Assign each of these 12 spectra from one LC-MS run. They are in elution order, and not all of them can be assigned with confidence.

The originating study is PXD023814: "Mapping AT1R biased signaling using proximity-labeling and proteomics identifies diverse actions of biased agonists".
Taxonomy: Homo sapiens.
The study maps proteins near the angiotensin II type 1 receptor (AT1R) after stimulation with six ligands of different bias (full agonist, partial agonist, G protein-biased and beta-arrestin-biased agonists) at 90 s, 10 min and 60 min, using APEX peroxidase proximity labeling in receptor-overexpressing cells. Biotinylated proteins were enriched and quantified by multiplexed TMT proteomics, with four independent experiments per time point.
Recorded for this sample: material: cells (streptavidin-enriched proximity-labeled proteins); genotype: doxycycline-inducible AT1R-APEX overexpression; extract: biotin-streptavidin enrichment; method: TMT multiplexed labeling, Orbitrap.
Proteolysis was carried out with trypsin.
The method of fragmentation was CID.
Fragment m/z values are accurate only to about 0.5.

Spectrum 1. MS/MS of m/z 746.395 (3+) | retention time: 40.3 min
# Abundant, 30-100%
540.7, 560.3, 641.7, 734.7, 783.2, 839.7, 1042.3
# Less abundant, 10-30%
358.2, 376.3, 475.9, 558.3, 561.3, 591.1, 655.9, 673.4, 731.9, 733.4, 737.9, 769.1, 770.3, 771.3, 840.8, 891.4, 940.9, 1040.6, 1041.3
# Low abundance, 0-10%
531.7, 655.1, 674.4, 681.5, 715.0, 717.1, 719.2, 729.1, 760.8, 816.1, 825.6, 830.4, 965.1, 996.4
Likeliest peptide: (tmt)-QVTPDGESDEVGVIPSK(tmt) with a sodium ion in place of a proton (+21.982 Da) (unlocalised), highly likely
Assigned peaks: [(358.2, "b1"), (376.3, "y1"), (540.7, "y8^2"), (558.3, "b3"), (560.3, "y3"), (561.3, "y3+i"), (641.7, "y10^2"), (655.1, "b10^2"), (673.4, "y4"), (733.4, "b12^2"), (734.7, "y12^2"), (770.3, "b5"), (783.2, "b13^2"), (830.4, "b14-H2O^2"), (839.7, "b14^2"), (891.4, "y15^2"), (940.9, "y16^2")]

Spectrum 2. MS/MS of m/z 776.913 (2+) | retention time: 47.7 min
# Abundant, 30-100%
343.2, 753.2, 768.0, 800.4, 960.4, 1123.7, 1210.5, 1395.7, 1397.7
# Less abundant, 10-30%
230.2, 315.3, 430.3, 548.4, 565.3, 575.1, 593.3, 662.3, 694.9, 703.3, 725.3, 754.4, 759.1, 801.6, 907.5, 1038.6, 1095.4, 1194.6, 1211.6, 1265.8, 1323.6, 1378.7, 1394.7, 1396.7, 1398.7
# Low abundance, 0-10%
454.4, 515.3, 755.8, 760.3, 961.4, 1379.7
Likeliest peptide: (tmt)-LSYC(cam)PGMGVALR, almost certain
Assigned peaks: [(315.3, "a1"), (343.2, "b1"), (430.3, "b2"), (515.3, "y5"), (565.3, "a3"), (593.3, "b3"), (703.3, "y7"), (725.3, "a4"), (753.2, "b4"), (754.4, "b4+i"), (768.0, "parent-H2O^2"), (800.4, "y8"), (907.5, "b6"), (960.4, "y9"), (961.4, "y9+i"), (1038.6, "b7"), (1095.4, "b8"), (1123.7, "y10"), (1194.6, "b9"), (1210.5, "y11"), (1211.6, "y11+i"), (1265.8, "b10"), (1378.7, "b11"), (1379.7, "b11+i")]

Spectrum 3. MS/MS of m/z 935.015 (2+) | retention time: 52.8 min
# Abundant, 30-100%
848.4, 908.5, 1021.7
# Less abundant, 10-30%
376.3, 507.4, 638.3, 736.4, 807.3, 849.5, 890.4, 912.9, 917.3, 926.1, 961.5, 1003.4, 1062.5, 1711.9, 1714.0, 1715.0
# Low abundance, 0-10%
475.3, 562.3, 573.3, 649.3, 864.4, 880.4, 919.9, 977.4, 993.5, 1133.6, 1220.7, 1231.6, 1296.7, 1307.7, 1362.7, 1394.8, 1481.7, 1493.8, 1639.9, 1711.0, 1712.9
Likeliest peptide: (tmt)-GTSSSSATLPLMMK(tmt), almost certain
Assigned peaks: [(376.3, "y1"), (475.3, "b3"), (507.4, "y2"), (562.3, "b4"), (638.3, "y3"), (649.3, "b5"), (736.4, "b6"), (807.3, "b7"), (848.4, "y5"), (849.5, "y5+i"), (880.4, "a8"), (890.4, "b8-H2O"), (908.5, "b8"), (926.1, "parent-H2O^2"), (961.5, "y6"), (993.5, "a9"), (1003.4, "b9-H2O"), (1021.7, "b9"), (1062.5, "y7"), (1133.6, "y8"), (1220.7, "y9"), (1231.6, "b11"), (1307.7, "y10"), (1362.7, "b12"), (1394.8, "y11"), (1481.7, "y12"), (1493.8, "b13")]

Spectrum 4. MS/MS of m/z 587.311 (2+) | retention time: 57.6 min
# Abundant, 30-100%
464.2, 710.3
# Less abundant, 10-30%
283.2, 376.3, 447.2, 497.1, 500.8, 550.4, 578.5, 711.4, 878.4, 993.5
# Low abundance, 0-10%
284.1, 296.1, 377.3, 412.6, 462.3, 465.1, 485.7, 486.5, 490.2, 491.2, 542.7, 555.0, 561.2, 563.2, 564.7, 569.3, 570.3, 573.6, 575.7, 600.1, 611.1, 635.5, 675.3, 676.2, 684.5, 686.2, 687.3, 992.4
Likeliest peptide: (tmt)-YGLFPANY, highly likely
Assigned peaks: [(296.1, "y2"), (464.2, "y4"), (465.1, "y4+i"), (563.2, "b3"), (578.5, "parent-H2O^2"), (611.1, "y5"), (710.3, "b4"), (711.4, "b4+i"), (878.4, "b6"), (992.4, "b7")]

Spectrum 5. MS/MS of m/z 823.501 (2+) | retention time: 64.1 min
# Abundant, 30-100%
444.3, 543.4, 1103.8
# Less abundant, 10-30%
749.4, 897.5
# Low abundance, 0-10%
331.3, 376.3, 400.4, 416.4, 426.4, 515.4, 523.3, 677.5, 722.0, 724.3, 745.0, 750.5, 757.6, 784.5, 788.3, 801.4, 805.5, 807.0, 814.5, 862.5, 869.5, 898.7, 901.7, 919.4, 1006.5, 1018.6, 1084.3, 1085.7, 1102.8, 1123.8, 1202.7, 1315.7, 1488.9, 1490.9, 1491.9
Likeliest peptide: (tmt)-TLVPSGLPEFK(tmt), almost certain
Assigned peaks: [(331.3, "b1"), (376.3, "y1"), (416.4, "a2"), (426.4, "b2-H2O"), (444.3, "b2"), (515.4, "a3"), (523.3, "y2"), (543.4, "b3"), (749.4, "y4"), (750.5, "y4+i"), (784.5, "b6"), (814.5, "parent-H2O^2"), (862.5, "y5"), (897.5, "b7"), (901.7, "y6-H2O"), (919.4, "y6"), (1006.5, "y7"), (1085.7, "y8-H2O"), (1103.8, "y8"), (1123.8, "b9"), (1202.7, "y9"), (1315.7, "y10")]

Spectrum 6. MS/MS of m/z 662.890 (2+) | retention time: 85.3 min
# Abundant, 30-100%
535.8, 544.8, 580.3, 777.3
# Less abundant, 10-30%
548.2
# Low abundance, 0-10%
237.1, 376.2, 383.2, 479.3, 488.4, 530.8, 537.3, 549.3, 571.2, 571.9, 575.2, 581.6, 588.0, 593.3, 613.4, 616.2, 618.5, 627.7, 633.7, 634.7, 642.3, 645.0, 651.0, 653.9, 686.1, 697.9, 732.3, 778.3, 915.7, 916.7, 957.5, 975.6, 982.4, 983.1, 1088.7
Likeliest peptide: (tmt)-TVYALPTIAF, more likely than not
Assigned peaks: [(237.1, "y2"), (548.2, "y5"), (549.3, "y5+i"), (593.3, "b3"), (653.9, "parent-H2O^2"), (777.3, "b5"), (778.3, "b5+i"), (957.5, "b7-H2O"), (975.6, "b7"), (1088.7, "b8")]

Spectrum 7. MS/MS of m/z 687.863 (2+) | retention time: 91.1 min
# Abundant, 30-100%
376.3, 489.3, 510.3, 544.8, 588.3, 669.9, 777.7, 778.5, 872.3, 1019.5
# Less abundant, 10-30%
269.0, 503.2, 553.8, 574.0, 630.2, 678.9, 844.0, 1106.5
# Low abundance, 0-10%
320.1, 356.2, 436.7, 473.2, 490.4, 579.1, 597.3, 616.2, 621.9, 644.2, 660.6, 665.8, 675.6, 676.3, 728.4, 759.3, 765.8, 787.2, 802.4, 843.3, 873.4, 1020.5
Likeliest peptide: (tmt)-VMALDIFSSY, almost certain
Assigned peaks: [(269.0, "y2"), (356.2, "y3"), (503.2, "y4"), (616.2, "y5"), (644.2, "b4"), (678.9, "parent-H2O^2"), (759.3, "b5"), (872.3, "b6"), (873.4, "b6+i"), (1019.5, "b7"), (1020.5, "b7+i"), (1106.5, "b8")]

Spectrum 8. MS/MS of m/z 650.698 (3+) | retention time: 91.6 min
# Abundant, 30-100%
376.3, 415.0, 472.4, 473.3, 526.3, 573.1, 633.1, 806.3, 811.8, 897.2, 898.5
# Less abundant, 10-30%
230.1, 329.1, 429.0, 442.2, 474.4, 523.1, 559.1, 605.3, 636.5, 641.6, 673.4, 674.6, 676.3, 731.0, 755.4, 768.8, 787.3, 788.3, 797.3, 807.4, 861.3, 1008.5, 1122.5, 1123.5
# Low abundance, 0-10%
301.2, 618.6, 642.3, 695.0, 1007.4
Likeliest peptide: (tmt)-VIYAMAEDGLLFK(tmt) plus a sodium ion in place of a proton (+21.982 Da), site not determined, highly likely
Assigned peaks: [(301.2, "a1"), (329.1, "b1"), (376.3, "y1"), (442.2, "b2"), (472.4, "y6^2"), (523.1, "y2"), (573.1, "b8^2"), (605.3, "b3"), (673.4, "y10^2"), (676.3, "b4"), (755.4, "y11^2"), (806.3, "y5"), (811.8, "y12^2"), (1007.4, "b7")]

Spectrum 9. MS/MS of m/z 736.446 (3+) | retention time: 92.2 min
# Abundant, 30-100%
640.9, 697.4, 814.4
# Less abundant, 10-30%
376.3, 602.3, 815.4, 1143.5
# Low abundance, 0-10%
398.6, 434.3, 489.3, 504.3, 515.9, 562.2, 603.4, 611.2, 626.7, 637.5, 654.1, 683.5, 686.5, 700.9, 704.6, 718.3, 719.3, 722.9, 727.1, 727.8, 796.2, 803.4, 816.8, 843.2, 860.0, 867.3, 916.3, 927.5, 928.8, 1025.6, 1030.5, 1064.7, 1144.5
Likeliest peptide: (tmt)-GLAPVQ(deam)AYLHIPDIIK(tmt), highly likely
Assigned peaks: [(376.3, "y1"), (489.3, "y2"), (515.9, "b8^2"), (602.3, "y3"), (603.4, "y3+i"), (640.9, "b10^2"), (697.4, "b11^2"), (803.4, "b13^2"), (814.4, "y5"), (815.4, "y5+i"), (867.3, "b7"), (927.5, "y6"), (1030.5, "b8"), (1064.7, "y7"), (1143.5, "b9"), (1144.5, "b9+i")]

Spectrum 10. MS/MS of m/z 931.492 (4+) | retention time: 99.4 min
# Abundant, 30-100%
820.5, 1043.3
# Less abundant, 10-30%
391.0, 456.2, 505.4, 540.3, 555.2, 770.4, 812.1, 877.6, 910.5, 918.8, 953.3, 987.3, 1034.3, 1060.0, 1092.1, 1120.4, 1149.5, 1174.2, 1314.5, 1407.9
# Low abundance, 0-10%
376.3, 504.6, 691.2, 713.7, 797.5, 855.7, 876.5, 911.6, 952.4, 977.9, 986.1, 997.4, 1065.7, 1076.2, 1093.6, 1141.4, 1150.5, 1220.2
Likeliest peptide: (tmt)-ILVNQLSVDDVNVLTC(cam)ATGTLSNLTC(cam)NNSK(tmt) as its M+1 isotope, about even / (tmt)-ILVNQLSVDDVN(deam)VLTC(cam)ATGTLSNLTC(cam)NNSK(tmt), less likely / (tmt)-ILVNQLSVDDVNVLTC(cam)ATGTLSN(deam)LTC(cam)NNSK(tmt), less likely
Assigned peaks for the leading candidate: [(376.3, "y1"), (456.2, "b2"), (555.2, "b3"), (691.2, "y4"), (713.7, "b11^2"), (770.4, "b12^2"), (797.5, "b5"), (855.7, "y14^2"), (910.5, "b6"), (911.6, "b6+i"), (952.4, "y6"), (986.1, "y16^2"), (997.4, "b7"), (1065.7, "y7"), (1092.1, "y18^2"), (1149.5, "y19^2")]

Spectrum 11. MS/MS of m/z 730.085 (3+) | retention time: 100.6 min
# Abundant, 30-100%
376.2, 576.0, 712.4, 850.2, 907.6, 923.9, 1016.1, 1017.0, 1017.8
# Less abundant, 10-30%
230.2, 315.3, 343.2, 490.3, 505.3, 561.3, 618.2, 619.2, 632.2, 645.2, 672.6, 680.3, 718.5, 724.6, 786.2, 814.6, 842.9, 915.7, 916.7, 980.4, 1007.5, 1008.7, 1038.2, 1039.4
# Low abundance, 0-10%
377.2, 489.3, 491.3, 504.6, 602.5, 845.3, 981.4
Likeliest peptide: not identified

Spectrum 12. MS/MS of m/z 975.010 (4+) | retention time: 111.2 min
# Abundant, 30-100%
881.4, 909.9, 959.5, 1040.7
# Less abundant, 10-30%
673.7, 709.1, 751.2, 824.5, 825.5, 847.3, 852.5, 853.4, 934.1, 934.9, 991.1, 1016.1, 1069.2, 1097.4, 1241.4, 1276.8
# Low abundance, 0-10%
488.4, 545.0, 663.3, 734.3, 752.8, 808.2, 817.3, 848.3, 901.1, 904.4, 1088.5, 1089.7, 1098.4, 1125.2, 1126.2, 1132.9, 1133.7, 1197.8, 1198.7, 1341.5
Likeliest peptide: (tmt)-FQSAAIGALQEASEAYLVGLFEDTN(deam)LC(cam)AIHAK(tmt), highly likely
Assigned peaks: [(663.3, "b4"), (734.3, "b5"), (751.2, "y11^2 or y5-NH3"), (847.3, "b6"), (848.3, "b6+i"), (852.5, "b15^2"), (881.4, "y13^2"), (904.4, "b7"), (909.9, "y14^2"), (934.1, "b16^2"), (959.5, "y15^2"), (1016.1, "y16^2"), (1088.5, "b9"), (1097.4, "y17^2"), (1125.2, "b20^2"), (1132.9, "y18^2"), (1197.8, "y19^2"), (1241.4, "y20^2"), (1276.8, "y21^2"), (1341.5, "y22^2")]